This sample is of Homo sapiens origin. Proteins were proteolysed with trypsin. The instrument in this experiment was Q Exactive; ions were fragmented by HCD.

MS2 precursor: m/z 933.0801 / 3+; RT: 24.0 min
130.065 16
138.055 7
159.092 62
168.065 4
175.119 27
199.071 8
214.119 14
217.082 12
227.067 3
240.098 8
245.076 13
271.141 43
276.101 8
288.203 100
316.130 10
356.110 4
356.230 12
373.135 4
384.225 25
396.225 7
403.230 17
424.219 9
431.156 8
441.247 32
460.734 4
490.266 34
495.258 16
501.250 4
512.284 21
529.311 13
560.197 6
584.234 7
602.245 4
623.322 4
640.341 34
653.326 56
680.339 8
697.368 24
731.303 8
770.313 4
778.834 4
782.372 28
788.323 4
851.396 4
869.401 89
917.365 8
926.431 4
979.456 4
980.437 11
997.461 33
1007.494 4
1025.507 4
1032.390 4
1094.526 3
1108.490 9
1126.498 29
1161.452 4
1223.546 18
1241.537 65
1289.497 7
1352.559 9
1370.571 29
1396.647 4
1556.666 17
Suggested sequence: (cam)-VGGLGAQGPSGSSEWEDEQSEYSDIR
Chance of being right: 70%
Measured neutral mass: 2796.218 Da
Assignments: 175.119 = y1 +R, 288.203 = y2 +I, 403.230 = y3 +D, 490.266 = y4 +S, 653.326 = y5 +Y, 782.372 = y6 +E, 869.401 = y7 +S, 997.461 = y8 +Q, 1126.498 = y9 +E, 1241.537 = y10 +D, 1370.571 = y11 +E, 1556.666 = y12 +W, 778.834 = y12^2+, 214.119 = b2 +(cam)-VG, 271.141 = b3 +G, 384.225 = b4 +L, 441.247 = b5 +G, 512.284 = b6 +A, 640.341 = b7 +Q, 697.368 = b8 +G, 1025.507 = b12, 851.396 = y7-H2O, 979.456 = y8-H2O, 980.437 = y8-NH3, 1108.490 = y9-H2O, 1352.559 = y11-H2O, 770.313 = y12-NH3^2+, 623.322 = b7-NH3, 680.339 = b8-NH3, 1007.494 = b12-H2O, 1094.526 = b13-H2O, 356.230 = a4, 199.071 = SE-H2O internal, 217.082 = SE internal, 227.067 = ED-H2O internal, 245.076 = ED internal, 316.130 = EW internal, 373.135 = DEQ internal, 431.156 = WED internal, 560.197 = EWED internal, 159.092 = imm(W)